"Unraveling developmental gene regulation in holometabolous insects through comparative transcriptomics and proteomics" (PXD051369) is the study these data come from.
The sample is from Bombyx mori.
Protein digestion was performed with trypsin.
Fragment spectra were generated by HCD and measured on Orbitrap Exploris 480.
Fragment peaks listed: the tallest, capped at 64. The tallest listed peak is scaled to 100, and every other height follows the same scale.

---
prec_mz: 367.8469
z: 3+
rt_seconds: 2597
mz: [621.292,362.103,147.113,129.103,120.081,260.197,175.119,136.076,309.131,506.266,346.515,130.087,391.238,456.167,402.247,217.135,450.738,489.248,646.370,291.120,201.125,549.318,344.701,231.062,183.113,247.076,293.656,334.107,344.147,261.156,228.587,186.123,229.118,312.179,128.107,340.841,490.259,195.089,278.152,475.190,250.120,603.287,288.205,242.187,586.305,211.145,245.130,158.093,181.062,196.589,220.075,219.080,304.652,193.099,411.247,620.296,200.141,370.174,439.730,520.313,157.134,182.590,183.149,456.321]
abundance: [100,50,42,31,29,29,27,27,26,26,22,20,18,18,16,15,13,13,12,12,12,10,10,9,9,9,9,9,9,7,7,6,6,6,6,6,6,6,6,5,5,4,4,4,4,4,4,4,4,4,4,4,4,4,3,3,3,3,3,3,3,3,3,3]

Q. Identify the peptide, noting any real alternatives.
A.
1. HGNM[+15.9949]PFNLR: 0.99

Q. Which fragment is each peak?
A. 120.08 is imm(F); 175.12 is y1; 309.13 is b3; 346.52 is precursor-CH4SO^3; 456.17 is b4; 402.25 is y3; 646.37 is y5; 291.12 is b3-H2O; 549.32 is y4; 228.59 is b4^2; 195.09 is b2; 288.21 is y2; 158.09 is y1-NH3; 220.08 is b4-NH3^2

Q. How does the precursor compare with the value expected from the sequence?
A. The deviation from the calculated m/z of 367.8468 is +0.3 ppm.

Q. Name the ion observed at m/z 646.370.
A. Assignment for m/z 646.370: y5, i.e. the last 5 residues (PFNLR), charge 1+.

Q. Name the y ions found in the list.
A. y1, y2, y3, y4 and y5.

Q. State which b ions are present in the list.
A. b2, b3 and b4.